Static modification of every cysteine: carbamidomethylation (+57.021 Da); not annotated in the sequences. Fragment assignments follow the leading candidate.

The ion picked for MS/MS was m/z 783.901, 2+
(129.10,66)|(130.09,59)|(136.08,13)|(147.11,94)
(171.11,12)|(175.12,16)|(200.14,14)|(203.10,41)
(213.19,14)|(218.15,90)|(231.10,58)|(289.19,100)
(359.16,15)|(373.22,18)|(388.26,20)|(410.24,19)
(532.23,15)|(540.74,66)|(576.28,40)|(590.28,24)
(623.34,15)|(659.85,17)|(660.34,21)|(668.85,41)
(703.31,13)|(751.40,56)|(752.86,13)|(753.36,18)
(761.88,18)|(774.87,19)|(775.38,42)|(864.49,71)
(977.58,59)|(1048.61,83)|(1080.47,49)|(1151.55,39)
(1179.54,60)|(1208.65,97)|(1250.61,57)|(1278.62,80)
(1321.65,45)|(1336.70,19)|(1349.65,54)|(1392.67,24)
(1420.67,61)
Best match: unidentified

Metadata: This sample is of Brucella abortus origin. Sample details: strain: 104-M; material: cells. Proteins were digested with trypsin. The instrument in this experiment was Q Exactive.